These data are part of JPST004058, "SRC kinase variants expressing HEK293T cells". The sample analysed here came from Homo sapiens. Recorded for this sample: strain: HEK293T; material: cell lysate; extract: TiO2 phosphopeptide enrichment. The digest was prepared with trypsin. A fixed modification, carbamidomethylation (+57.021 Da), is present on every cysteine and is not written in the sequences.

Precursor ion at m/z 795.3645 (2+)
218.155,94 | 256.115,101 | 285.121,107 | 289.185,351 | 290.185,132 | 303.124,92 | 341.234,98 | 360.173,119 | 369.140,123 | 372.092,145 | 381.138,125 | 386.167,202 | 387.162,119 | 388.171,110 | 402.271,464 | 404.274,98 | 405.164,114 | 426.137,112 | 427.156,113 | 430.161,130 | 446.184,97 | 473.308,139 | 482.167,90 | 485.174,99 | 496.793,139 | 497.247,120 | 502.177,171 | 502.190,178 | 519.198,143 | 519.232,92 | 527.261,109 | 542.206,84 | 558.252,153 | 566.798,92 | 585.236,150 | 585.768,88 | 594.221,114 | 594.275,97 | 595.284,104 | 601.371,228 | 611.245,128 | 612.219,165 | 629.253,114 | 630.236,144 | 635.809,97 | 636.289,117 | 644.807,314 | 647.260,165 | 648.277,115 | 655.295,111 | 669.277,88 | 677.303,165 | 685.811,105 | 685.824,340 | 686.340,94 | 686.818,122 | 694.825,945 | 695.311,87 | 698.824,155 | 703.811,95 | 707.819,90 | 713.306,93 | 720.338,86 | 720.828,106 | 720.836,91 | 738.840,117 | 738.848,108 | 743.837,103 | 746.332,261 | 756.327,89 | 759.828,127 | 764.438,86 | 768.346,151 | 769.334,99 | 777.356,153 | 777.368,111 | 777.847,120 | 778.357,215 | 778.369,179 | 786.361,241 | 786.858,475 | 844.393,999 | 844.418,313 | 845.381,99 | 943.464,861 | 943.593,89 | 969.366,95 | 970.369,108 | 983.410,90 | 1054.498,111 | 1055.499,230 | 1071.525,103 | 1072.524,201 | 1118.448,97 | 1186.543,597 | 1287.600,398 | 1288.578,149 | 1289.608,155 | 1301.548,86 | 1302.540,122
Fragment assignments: 285.121 b3-H2O | 289.185 y3 | 372.092 int Y[Phospho]Q | 386.167 b4-H2O | 402.271 y4 | 405.164 int STTD | 473.308 y5 | 502.177 b5-NH3 | 519.198 b5 | 601.371 y6 | 629.253 b6-H2O | 630.236 b6-NH3 | 647.260 b6 | 685.824 y12-H2O++ | 694.825 y12++ | 746.332 b7 | 786.361 prec-H2O++ | 786.858 prec-NH3++ | 844.393 y7 | 943.464 y8 | 1054.498 y9-NH3 | 1071.525 y9 | 1186.543 y10 | 1287.600 y11 | 1301.548 b11 | 1302.540 b11 M+1
Best match: NSTTDQVY[Phospho]QAIAAK
P(correct): 99%
Next best: -
Modified residues: phosphorylation on Y8
Elemental formula: C64H105N18O27P
Source protein: Sorting nexin-27 (SNX27, Q96L92)
Residues: 294-307
Organism: Homo sapiens
Precursor neutral mass: 1588.714 Da